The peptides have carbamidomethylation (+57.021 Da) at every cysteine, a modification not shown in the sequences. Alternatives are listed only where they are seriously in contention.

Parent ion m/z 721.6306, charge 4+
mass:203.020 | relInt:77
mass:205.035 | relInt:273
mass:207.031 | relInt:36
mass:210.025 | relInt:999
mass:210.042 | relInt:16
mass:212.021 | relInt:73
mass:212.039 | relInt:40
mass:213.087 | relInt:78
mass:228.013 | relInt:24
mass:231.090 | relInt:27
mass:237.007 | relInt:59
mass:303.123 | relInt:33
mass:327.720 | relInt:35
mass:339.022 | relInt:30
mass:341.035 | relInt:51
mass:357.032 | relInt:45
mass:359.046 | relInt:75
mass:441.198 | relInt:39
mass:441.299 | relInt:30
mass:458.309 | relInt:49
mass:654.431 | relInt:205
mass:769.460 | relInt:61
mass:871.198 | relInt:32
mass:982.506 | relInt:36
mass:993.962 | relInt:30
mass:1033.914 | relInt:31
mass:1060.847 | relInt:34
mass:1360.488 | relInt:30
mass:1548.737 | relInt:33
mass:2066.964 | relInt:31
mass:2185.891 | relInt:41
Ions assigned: y(4) 458.309, y(6) 654.431, y(6) 2+ 327.720, y(7) 769.460
Candidate: TGANTNGAAAVSWLKEAFPDIDPVAVLR [0.60]

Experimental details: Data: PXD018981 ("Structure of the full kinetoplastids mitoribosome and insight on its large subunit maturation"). Species in the dataset: Leishmania tarentolae and Trypanosoma cruzi cruzi. The proteins had been digested by trypsin. Spectra were acquired by HCD fragmentation; the instrument was Q Exactive.